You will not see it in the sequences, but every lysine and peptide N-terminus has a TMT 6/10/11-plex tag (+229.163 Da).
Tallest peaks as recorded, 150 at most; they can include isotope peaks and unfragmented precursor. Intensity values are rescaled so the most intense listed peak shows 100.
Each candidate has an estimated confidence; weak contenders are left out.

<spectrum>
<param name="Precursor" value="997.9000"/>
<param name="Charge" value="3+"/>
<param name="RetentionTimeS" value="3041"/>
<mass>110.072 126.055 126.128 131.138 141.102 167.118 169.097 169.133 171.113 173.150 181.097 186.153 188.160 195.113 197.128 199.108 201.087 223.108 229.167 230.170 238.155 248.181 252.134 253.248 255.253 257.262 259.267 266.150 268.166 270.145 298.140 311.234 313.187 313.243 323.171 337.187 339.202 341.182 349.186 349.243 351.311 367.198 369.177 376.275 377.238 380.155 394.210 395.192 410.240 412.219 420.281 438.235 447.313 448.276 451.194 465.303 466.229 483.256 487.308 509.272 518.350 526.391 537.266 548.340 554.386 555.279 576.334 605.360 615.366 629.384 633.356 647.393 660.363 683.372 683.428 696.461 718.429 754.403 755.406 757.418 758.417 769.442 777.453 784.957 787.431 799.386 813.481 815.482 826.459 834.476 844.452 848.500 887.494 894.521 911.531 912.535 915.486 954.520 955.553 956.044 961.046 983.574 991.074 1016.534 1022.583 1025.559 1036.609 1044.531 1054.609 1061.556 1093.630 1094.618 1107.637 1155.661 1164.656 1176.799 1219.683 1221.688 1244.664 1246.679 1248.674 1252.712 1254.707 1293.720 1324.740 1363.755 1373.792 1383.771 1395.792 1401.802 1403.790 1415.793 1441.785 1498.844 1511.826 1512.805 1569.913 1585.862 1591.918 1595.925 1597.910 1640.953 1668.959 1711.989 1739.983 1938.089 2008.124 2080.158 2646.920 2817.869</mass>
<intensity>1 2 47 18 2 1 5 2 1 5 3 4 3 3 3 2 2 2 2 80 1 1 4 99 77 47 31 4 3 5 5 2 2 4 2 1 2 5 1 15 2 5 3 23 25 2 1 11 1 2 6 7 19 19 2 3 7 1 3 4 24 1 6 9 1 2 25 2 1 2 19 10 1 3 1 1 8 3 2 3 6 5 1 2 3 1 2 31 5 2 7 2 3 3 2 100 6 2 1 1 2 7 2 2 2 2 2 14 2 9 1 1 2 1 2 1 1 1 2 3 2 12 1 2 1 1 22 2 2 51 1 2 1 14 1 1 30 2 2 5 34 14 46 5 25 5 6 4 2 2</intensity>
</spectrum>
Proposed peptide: FAQGPGGAEKPVAAPTAAPPAEAAK
How sure: near certain, 99%
Next best: none in contention
Mods: only the fixed ones | Calculated mass: 2990.6798 Da | Share of listed intensity explained: 68% | Cleavages seen: 23 of 24 | Source protein: Ribosomal protein L19 (KIW84_030949, A0A9D4XQP2) | Protein positions: 184-208 | Protein's organism: Pisum sativum | Observed mass: 2990.678 Da
Explained peaks: {"376.275": "y1", "447.313": "y2", "518.350": "y3", "647.393": "y4", "718.429": "y5", "815.482": "y6", "912.535": "y7", "983.574": "y8", "1054.609": "y9", "1155.661": "y10", "1252.712": "y11", "377.238": "b1", "448.276": "b2", "576.334": "b3", "633.356": "b4", "787.431": "b6", "844.452": "b7", "915.486": "b8", "1044.531": "b9", "1401.802": "b10", "1498.844": "b11", "1597.910": "b12", "1668.959": "b13", "1739.983": "b14", "1938.089": "b16", "2080.158": "b18", "629.384": "y4-H2O", "894.521": "y7-H2O", "1094.618": "y19-NH3++", "1383.771": "b10-H2O", "826.459": "b13-NH3++", "349.243": "a1", "420.281": "a2", "548.340": "a3", "605.360": "a4", "887.494": "a8", "1016.534": "a9", "1373.792": "a10", "1569.913": "a12", "1640.953": "a13", "1711.989": "a14", "141.102": "AP-CO internal", "167.118": "PP-CO internal", "169.097": "AP internal", "169.133": "PV-CO internal", "171.113": "VA internal", "181.097": "PT-H2O internal", "195.113": "PP internal", "197.128": "PV internal", "199.108": "PT internal", "201.087": "AE internal", "252.134": "APT-H2O internal", "266.150": "APP internal", "268.166": "PVA internal", "270.145": "APT internal", "298.140": "PAE internal", "337.187": "AAPP internal", "339.202": "PVAA internal", "341.182": "AAPT internal", "369.177": "PAEA internal", "395.192": "PPAE internal", "438.235": "PTAAP internal", "466.229": "PPAEA internal", "487.308": "EK internal", "537.266": "PPAEAA internal", "554.386": "KPV internal", "615.366": "GAEK internal", "683.428": "EKPV internal", "769.442": "PGGAEK internal", "230.170": "cleaved tag", "126.128": "reporter ion", "131.138": "reporter ion"}

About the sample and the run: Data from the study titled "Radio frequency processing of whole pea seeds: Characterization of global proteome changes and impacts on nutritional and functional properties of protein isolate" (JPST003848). Organism of origin: Lathyrus oleraceus subsp. oleraceus. Experimental condition: material: seed protein isolate. Digestion was done with trypsin. Analysis was carried out on Q Exactive.